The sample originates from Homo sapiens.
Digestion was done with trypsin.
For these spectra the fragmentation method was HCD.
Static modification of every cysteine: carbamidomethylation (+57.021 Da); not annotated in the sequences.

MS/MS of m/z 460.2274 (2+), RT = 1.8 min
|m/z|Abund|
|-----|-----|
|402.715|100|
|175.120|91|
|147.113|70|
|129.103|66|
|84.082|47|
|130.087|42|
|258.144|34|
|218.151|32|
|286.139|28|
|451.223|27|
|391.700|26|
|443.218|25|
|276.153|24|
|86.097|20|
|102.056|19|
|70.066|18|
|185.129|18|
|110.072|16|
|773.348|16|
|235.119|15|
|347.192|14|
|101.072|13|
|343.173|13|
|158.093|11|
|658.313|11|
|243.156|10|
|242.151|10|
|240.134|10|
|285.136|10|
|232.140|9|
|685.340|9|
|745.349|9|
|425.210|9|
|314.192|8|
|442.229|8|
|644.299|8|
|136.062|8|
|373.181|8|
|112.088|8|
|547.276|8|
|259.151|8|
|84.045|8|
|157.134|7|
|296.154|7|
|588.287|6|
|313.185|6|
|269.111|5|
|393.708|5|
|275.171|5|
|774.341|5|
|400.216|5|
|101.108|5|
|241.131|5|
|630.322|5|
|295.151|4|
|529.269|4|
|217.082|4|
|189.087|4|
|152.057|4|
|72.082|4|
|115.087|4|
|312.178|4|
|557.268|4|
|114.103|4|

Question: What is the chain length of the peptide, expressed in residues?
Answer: It has 8 residues.

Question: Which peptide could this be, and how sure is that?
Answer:
  DTRPSSEK | 95%

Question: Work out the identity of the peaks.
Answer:
y7++ 402.72
y1 147.11
y1-H2O 129.10
imm K-NH3 84.08
y1-NH3 130.09
y2-H2O 258.14
p-H2O++ 451.22
y2 276.15
imm E 102.06
imm P 70.07
b7 773.35
a7 745.35
b6 644.30
b3 373.18
imm R-NH3 112.09
y5 547.28
imm E-H2O 84.05
y7-H2O++ 393.71
imm K 101.11
y5-H2O 529.27
b2 217.08
a2 189.09
b5 557.27

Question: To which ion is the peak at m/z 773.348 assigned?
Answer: For m/z 773.348, the assignment is b7: the first 7 residues (DTRPSSE), charge 1+.

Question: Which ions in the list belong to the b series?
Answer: b2, b3, b5, b6 and b7.